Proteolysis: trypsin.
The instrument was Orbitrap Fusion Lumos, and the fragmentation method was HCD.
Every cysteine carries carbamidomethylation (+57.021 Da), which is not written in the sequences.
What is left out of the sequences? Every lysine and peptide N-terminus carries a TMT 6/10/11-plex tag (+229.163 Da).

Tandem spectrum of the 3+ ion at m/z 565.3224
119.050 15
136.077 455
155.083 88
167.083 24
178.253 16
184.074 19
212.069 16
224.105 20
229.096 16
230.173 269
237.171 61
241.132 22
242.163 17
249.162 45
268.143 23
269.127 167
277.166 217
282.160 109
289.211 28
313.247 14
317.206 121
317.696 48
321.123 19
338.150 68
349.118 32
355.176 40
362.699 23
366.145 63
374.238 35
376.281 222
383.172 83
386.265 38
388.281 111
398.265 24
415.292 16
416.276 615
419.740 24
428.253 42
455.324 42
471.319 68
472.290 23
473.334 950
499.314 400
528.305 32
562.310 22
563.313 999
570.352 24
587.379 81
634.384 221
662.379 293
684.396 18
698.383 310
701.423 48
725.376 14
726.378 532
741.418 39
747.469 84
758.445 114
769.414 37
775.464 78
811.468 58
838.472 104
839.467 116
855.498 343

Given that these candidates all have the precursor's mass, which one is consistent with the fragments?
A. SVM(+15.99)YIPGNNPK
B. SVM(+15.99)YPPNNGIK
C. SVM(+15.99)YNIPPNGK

A
The matched b and y ions number 13 for A, 5 for B and 5 for C.

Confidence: very high
Peak identities: 136.08 imm(Y), 155.08 int PG, 229.10 int NN, 230.17 tag ion, 237.17 y2 2+, 269.13 int PGN, 289.21 a1, 317.21 b1, 376.28 y1, 383.17 int PGNN, 388.28 a2, 398.27 b2-H2O, 416.28 b2, 419.74 y6-NH3 2+, 428.25 y6 2+, 455.32 y2-H2O, 473.33 y2, 499.31 b3-CH4SO, 563.31 b3, 570.35 y3-NH3, 587.38 y3, 662.38 b4-CH4SO, 684.40 y4-NH3, 698.38 a4, 701.42 y4, 726.38 b4, 741.42 y5-NH3, 758.45 y5, 775.46 b5-CH4SO, 811.47 a5, 838.47 y6-NH3, 839.47 b5, 855.50 y6